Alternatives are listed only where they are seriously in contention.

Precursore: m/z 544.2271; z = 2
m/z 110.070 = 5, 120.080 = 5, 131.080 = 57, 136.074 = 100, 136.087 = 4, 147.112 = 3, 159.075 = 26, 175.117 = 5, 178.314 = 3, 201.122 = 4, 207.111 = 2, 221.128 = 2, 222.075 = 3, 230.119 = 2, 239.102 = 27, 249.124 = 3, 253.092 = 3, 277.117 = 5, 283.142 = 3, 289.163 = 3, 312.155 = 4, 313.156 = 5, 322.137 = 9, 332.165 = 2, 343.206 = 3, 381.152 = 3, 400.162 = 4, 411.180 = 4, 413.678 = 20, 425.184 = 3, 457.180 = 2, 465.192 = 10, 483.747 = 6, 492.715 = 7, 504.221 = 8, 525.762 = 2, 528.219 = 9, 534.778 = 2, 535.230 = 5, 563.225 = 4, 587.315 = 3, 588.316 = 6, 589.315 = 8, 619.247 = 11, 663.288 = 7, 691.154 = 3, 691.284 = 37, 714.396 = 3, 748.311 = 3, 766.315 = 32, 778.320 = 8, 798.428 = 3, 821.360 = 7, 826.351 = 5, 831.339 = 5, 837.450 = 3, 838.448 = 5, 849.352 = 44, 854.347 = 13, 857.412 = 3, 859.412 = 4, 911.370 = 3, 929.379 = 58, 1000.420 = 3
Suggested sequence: SAYFDHGAYG - very strong
Molecular formula: C50H62N12O16; Theoretical neutral mass: 1086.4407 Da; Precursor mass error: -0.9 ppm; Matched intensity: 68%; Cleavages seen: 7 of 9; Measured neutral mass: 1086.440 Da
Assignments:
110.070	H immonium
120.080	F immonium
131.080	a2
136.074	Y immonium
159.075	b2
239.102	y2
253.092	internal DH
322.137	b3
381.152	internal DHGA
400.162	internal FDH
425.184	b8²⁺
457.180	internal FDHG
465.192	y8²⁺
504.221	y5
535.230	precursor-H2O²⁺
563.225	internal YFDH
619.247	y6
748.311	y7-H2O
766.315	y7
778.320	b7
821.360	a8
831.339	b8-H2O
849.352	b8
911.370	y8-H2O
929.379	y8
1000.420	y9

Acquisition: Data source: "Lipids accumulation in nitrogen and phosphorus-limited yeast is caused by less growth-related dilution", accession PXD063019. Species in the dataset: Yarrowia lipolytica and Rhodotorula toruloides. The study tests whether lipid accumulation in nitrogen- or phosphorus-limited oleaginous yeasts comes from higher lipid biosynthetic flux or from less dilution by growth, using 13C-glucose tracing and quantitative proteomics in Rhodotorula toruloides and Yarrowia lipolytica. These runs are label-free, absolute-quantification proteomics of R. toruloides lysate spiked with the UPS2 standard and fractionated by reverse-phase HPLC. Recorded for this sample: strain: IFO0880; material: cells; method: label-free data-dependent acquisition, Orbitrap Fusion Lumos. Peptides were generated by digestion with trypsin. Spectra were acquired by HCD fragmentation.